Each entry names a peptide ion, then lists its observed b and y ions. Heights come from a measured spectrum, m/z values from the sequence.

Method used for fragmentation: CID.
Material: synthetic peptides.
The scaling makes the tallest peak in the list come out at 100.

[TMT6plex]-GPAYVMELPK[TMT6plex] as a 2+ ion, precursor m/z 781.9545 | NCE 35
* m/z=1276.717, height=13, ann=y9+
* m/z=1187.633, height=2, ann=b9+
* m/z=1179.665, height=2, ann=y8+
* m/z=1108.627, height=11, ann=y7+
* m/z=1090.580, height=79, ann=b8+
* m/z=977.496, height=83, ann=b7+
* m/z=945.564, height=28, ann=y6+
* m/z=848.454, height=21, ann=b6+
* m/z=846.496, height=43, ann=y5+
* m/z=717.413, height=45, ann=b5+
* m/z=715.455, height=13, ann=y4+
* m/z=638.862, height=1, ann=y9++
* m/z=618.345, height=40, ann=b4+
* m/z=590.336, height=19, ann=y8++
* m/z=586.413, height=28, ann=y3+
* m/z=473.328, height=100, ann=y2+
* m/z=455.282, height=11, ann=b3+
* m/z=384.244, height=1, ann=b2+
* m/z=376.276, height=18, ann=y1+
* m/z=287.192, height=8, ann=b1+

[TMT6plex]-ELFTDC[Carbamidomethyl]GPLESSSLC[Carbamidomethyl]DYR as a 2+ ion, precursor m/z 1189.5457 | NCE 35
* m/z=1925.882, height=1, ann=b15+
* m/z=1906.795, height=12, ann=y16+
* m/z=1765.852, height=3, ann=b14+
* m/z=1759.726, height=11, ann=y15+
* m/z=1658.678, height=17, ann=y14+
* m/z=1652.768, height=4, ann=b13+
* m/z=1565.735, height=6, ann=b12+
* m/z=1543.652, height=88, ann=y13+
* m/z=1478.703, height=6, ann=b11+
* m/z=1391.671, height=26, ann=b10+
* m/z=1383.621, height=20, ann=y12+
* m/z=1326.599, height=20, ann=y11+
* m/z=1262.629, height=8, ann=b9+
* m/z=1229.547, height=4, ann=y10+
* m/z=1149.545, height=9, ann=b8+
* m/z=1116.463, height=7, ann=y9+
* m/z=1052.492, height=16, ann=b7+
* m/z=995.471, height=12, ann=b6+
* m/z=987.420, height=65, ann=y8+
* m/z=900.388, height=11, ann=y7+
* m/z=835.440, height=100, ann=b5+
* m/z=829.843, height=6, ann=y14++
* m/z=813.356, height=6, ann=y6+
* m/z=726.324, height=7, ann=y5+
* m/z=720.413, height=6, ann=b4+
* m/z=692.314, height=3, ann=y12++
* m/z=619.365, height=12, ann=b3+
* m/z=613.240, height=5, ann=y4+
* m/z=472.297, height=16, ann=b2+
* m/z=453.209, height=3, ann=y3+
* m/z=359.213, height=9, ann=b1+
* m/z=338.182, height=11, ann=y2+

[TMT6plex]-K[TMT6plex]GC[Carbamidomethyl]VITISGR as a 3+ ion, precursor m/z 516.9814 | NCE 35
* m/z=1016.633, height=2, ann=b5+
* m/z=962.509, height=16, ann=y9+
* m/z=905.487, height=4, ann=y8+
* m/z=903.549, height=2, ann=b4+
* m/z=745.457, height=20, ann=y7+
* m/z=687.913, height=27, ann=b9++
* m/z=659.402, height=49, ann=b8++
* m/z=646.388, height=49, ann=y6+
* m/z=644.450, height=4, ann=b2+
* m/z=615.886, height=49, ann=b7++
* m/z=587.428, height=2, ann=b1+
* m/z=559.344, height=100, ann=b6++
* m/z=533.304, height=44, ann=y5+
* m/z=508.820, height=58, ann=b5++
* m/z=453.247, height=11, ann=y8++
* m/z=452.278, height=51, ann=b4++
* m/z=432.257, height=18, ann=y4+
* m/z=402.744, height=62, ann=b3++
* m/z=373.232, height=4, ann=y7++
* m/z=322.728, height=7, ann=b2++
* m/z=319.172, height=7, ann=y3+
* m/z=294.218, height=7, ann=b1++
* m/z=232.140, height=2, ann=y2+
* m/z=175.119, height=9, ann=y1+

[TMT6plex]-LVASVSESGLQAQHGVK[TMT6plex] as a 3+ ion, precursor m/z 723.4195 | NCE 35
* m/z=1499.827, height=11, ann=b13+
* m/z=1371.768, height=6, ann=b12+
* m/z=1300.731, height=9, ann=b11+
* m/z=1253.716, height=1, ann=y10+
* m/z=1172.672, height=17, ann=b10+
* m/z=1166.684, height=2, ann=y9+
* m/z=1109.663, height=1, ann=y8+
* m/z=1059.588, height=22, ann=b9+
* m/z=1002.567, height=10, ann=b8+
* m/z=996.579, height=10, ann=y7+
* m/z=915.535, height=19, ann=b7+
* m/z=913.502, height=21, ann=y16++
* m/z=896.991, height=36, ann=b16++
* m/z=868.520, height=25, ann=y6+
* m/z=863.968, height=17, ann=y15++
* m/z=847.457, height=27, ann=b15++
* m/z=828.449, height=11, ann=y14++
* m/z=818.946, height=37, ann=b14++
* m/z=797.483, height=26, ann=y5+
* m/z=786.492, height=12, ann=b6+
* m/z=784.933, height=2, ann=y13++
* m/z=735.399, height=6, ann=y12++
* m/z=699.460, height=26, ann=b5+
* m/z=691.883, height=15, ann=y11++
* m/z=669.424, height=67, ann=y4+
* m/z=627.362, height=21, ann=y10++
* m/z=600.392, height=14, ann=b4+
* m/z=583.846, height=7, ann=y9++
* m/z=555.335, height=6, ann=y8++
* m/z=532.366, height=100, ann=y3+
* m/z=513.360, height=12, ann=b3+
* m/z=498.793, height=5, ann=y7++
* m/z=475.344, height=20, ann=y2+
* m/z=442.323, height=11, ann=b2+
* m/z=434.764, height=7, ann=y6++
* m/z=399.245, height=1, ann=y5++
* m/z=376.276, height=43, ann=y1+
* m/z=343.254, height=14, ann=b1+
* m/z=335.216, height=23, ann=y4++

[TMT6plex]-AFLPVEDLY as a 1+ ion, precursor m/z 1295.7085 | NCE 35
* m/z=1114.635, height=51, ann=b8+
* m/z=1001.551, height=100, ann=b7+
* m/z=995.508, height=1, ann=y8+
* m/z=886.524, height=22, ann=b6+
* m/z=848.440, height=3, ann=y7+
* m/z=757.481, height=13, ann=b5+
* m/z=735.356, height=8, ann=y6+
* m/z=658.413, height=4, ann=b4+
* m/z=561.360, height=49, ann=b3+
* m/z=448.276, height=22, ann=b2+

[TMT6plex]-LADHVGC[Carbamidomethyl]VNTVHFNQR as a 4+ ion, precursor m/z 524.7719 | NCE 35
* m/z=1015.507, height=2, ann=y8+
* m/z=901.464, height=2, ann=y7+
* m/z=800.416, height=3, ann=y6+
* m/z=715.852, height=37, ann=y12++
* m/z=701.348, height=34, ann=y5+
* m/z=698.366, height=7, ann=b11++
* m/z=666.377, height=100, ann=b4+
* m/z=648.832, height=19, ann=b10++
* m/z=637.807, height=13, ann=y10++
* m/z=598.308, height=12, ann=b9++
* m/z=585.278, height=2, ann=y15+++
* m/z=564.289, height=23, ann=y4+
* m/z=560.622, height=2, ann=b13+++
* m/z=557.791, height=4, ann=y9++
* m/z=541.287, height=4, ann=b8++
* m/z=529.318, height=23, ann=b3+
* m/z=511.600, height=7, ann=b12+++
* m/z=508.257, height=7, ann=y8++
* m/z=491.753, height=5, ann=b7++
* m/z=451.236, height=3, ann=y7++
* m/z=425.540, height=1, ann=y10+++
* m/z=417.220, height=8, ann=y3+
* m/z=414.291, height=2, ann=b2+
* m/z=411.737, height=6, ann=b6++
* m/z=400.712, height=1, ann=y6++
* m/z=383.226, height=25, ann=b5++
* m/z=343.254, height=1, ann=b1+
* m/z=333.692, height=66, ann=b4++
* m/z=267.477, height=1, ann=y6+++

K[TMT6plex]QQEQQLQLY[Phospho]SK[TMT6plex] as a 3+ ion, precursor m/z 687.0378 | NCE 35
* m/z=1240.685, height=6, ann=b8+
* m/z=1112.626, height=21, ann=b7+
* m/z=1060.564, height=7, ann=y6+
* m/z=999.542, height=16, ann=b6+
* m/z=947.480, height=9, ann=y5+
* m/z=871.484, height=13, ann=b5+
* m/z=851.424, height=2, ann=y11++
* m/z=842.419, height=19, ann=b11++
* m/z=819.422, height=44, ann=y4+
* m/z=798.903, height=39, ann=b10++
* m/z=787.395, height=6, ann=y10++
* m/z=743.425, height=14, ann=b4+
* m/z=723.366, height=6, ann=y9++
* m/z=706.337, height=58, ann=y3+
* m/z=677.388, height=100, ann=b9++
* m/z=658.844, height=27, ann=y8++
* m/z=620.846, height=56, ann=b8++
* m/z=614.382, height=10, ann=b3+
* m/z=594.815, height=11, ann=y7++
* m/z=556.817, height=39, ann=b7++
* m/z=530.786, height=32, ann=y6++
* m/z=500.275, height=9, ann=b6++
* m/z=486.324, height=12, ann=b2+
* m/z=474.244, height=39, ann=y5++
* m/z=463.308, height=51, ann=y2+
* m/z=436.245, height=2, ann=b5++
* m/z=410.214, height=15, ann=y4++
* m/z=376.276, height=49, ann=y1+
* m/z=353.672, height=3, ann=y3++
* m/z=243.666, height=2, ann=b2++

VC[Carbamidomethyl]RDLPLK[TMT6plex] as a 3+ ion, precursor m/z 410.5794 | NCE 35
* m/z=644.318, height=39, ann=b5+
* m/z=586.413, height=19, ann=y3+
* m/z=565.831, height=19, ann=y7++
* m/z=531.234, height=3, ann=b4+
* m/z=489.360, height=31, ann=y2+
* m/z=485.816, height=7, ann=y6++
* m/z=427.731, height=24, ann=b7++
* m/z=416.207, height=2, ann=b3+
* m/z=376.276, height=58, ann=y1+
* m/z=371.189, height=52, ann=b6++
* m/z=350.252, height=3, ann=y4++
* m/z=322.663, height=18, ann=b5++
* m/z=293.710, height=100, ann=y3++
* m/z=266.121, height=2, ann=b4++
* m/z=260.106, height=2, ann=b2+

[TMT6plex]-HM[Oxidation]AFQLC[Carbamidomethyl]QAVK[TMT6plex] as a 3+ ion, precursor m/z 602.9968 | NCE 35
* m/z=1133.543, height=2, ann=b7+
* m/z=973.513, height=13, ann=b6+
* m/z=947.555, height=4, ann=y6+
* m/z=860.429, height=11, ann=b5+
* m/z=834.471, height=13, ann=y5+
* m/z=732.370, height=5, ann=b4+
* m/z=716.357, height=77, ann=b10++
* m/z=674.440, height=29, ann=y4+
* m/z=666.823, height=100, ann=b9++
* m/z=631.305, height=50, ann=b8++
* m/z=611.844, height=1, ann=y8++
* m/z=585.302, height=16, ann=b3+
* m/z=567.275, height=31, ann=b7++
* m/z=546.381, height=41, ann=y3+
* m/z=538.310, height=3, ann=y7++
* m/z=514.265, height=2, ann=b2+
* m/z=487.260, height=33, ann=b6++
* m/z=475.344, height=70, ann=y2+
* m/z=474.281, height=14, ann=y6++
* m/z=430.718, height=37, ann=b5++
* m/z=417.739, height=14, ann=y5++
* m/z=376.276, height=67, ann=y1+
* m/z=367.229, height=3, ann=b1+
* m/z=337.724, height=2, ann=y4++

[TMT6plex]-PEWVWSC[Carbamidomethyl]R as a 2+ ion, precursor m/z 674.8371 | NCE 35
* m/z=1174.555, height=28, ann=b7+
* m/z=1022.451, height=12, ann=y7+
* m/z=1014.525, height=30, ann=b6+
* m/z=927.493, height=52, ann=b5+
* m/z=893.409, height=100, ann=y6+
* m/z=741.413, height=98, ann=b4+
* m/z=707.329, height=29, ann=y5+
* m/z=642.345, height=56, ann=b3+
* m/z=608.261, height=38, ann=y4+
* m/z=456.266, height=77, ann=b2+
* m/z=422.182, height=12, ann=y3+
* m/z=335.150, height=5, ann=y2+
* m/z=327.223, height=1, ann=b1+

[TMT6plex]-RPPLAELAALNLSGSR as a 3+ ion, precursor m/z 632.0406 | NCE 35
* m/z=1201.654, height=3, ann=y12+
* m/z=1148.699, height=7, ann=b9+
* m/z=1130.616, height=3, ann=y11+
* m/z=1077.662, height=5, ann=b8+
* m/z=1006.625, height=5, ann=b7+
* m/z=1001.574, height=15, ann=y10+
* m/z=893.541, height=13, ann=b6+
* m/z=888.490, height=38, ann=y9+
* m/z=860.501, height=11, ann=b15++
* m/z=817.453, height=48, ann=y8+
* m/z=788.475, height=11, ann=b13++
* m/z=764.498, height=6, ann=b5+
* m/z=754.925, height=11, ann=y15++
* m/z=746.416, height=37, ann=y7+
* m/z=744.959, height=22, ann=b12++
* m/z=706.399, height=2, ann=y14++
* m/z=693.461, height=3, ann=b4+
* m/z=688.417, height=56, ann=b11++
* m/z=657.872, height=2, ann=y13++
* m/z=601.330, height=10, ann=y12++
* m/z=580.377, height=3, ann=b3+
* m/z=574.853, height=76, ann=b9++
* m/z=565.812, height=4, ann=y11++
* m/z=539.335, height=100, ann=b8++
* m/z=519.289, height=21, ann=y5+
* m/z=503.816, height=41, ann=b7++
* m/z=501.291, height=3, ann=y10++
* m/z=483.324, height=5, ann=b2+
* m/z=447.274, height=73, ann=b6++
* m/z=406.204, height=16, ann=y4+
* m/z=386.271, height=6, ann=b1+
* m/z=382.753, height=12, ann=b5++
* m/z=347.234, height=3, ann=b4++
* m/z=319.172, height=4, ann=y3+
* m/z=290.692, height=1, ann=b3++

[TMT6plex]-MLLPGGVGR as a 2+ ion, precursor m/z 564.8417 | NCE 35
* m/z=954.564, height=14, ann=b8+
* m/z=897.543, height=24, ann=b7+
* m/z=798.474, height=20, ann=b6+
* m/z=768.473, height=59, ann=y8+
* m/z=741.453, height=8, ann=b5+
* m/z=655.389, height=32, ann=y7+
* m/z=587.379, height=98, ann=b3+
* m/z=542.305, height=100, ann=y6+
* m/z=474.295, height=66, ann=b2+
* m/z=445.252, height=6, ann=y5+
* m/z=388.230, height=3, ann=y4+
* m/z=361.211, height=38, ann=b1+
* m/z=232.140, height=2, ann=y2+
* m/z=175.119, height=6, ann=y1+